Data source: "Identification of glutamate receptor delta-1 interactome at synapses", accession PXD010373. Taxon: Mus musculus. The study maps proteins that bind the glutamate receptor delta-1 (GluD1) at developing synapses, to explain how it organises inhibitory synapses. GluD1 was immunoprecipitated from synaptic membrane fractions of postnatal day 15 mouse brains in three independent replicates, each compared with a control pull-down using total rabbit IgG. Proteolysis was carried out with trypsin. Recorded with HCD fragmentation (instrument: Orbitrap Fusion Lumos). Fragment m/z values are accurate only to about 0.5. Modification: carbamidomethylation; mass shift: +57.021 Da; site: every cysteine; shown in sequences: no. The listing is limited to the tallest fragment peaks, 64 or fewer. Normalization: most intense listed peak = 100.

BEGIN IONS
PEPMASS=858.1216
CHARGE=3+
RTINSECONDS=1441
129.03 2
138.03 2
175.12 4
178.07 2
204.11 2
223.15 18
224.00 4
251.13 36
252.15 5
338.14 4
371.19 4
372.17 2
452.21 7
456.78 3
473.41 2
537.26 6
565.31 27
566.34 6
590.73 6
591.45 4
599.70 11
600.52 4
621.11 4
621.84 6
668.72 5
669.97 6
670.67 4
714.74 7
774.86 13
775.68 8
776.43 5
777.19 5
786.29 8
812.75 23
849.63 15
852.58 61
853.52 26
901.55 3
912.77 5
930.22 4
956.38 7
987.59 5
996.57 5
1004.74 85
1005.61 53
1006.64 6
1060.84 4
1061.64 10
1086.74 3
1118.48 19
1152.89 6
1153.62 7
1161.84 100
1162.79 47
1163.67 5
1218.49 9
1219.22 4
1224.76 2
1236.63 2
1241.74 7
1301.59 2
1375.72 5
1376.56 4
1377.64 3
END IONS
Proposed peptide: HLSNLPSSHPVVHQQPARSEVPR
Conf.: probable
Calculated monoisotopic mass: 2571.3419 Da; Precursor mass error: +0.4 ppm; Intensity explained: 47%; Protein match: APC membrane recruitment protein 2 (Amer2, Q8CCJ4); Protein positions: 615-637; Precursor neutral mass: 2571.343 Da
Annotated peaks: 175.12 (y(1)) | 371.19 (y(3)) | 912.77 (y(16)++) | 1004.74 (y(18)++) | 1118.48 (y(20)++) | 1161.84 (y(21)++) | 774.86 (y(21)+++) | 1218.49 (y(22)++) | 812.75 (y(22)+++) | 251.13 (b(2)) | 338.14 (b(3)) | 452.21 (b(4)) | 565.31 (b(5)) | 223.15 (a(2)) | 566.34 (b(5) isotope)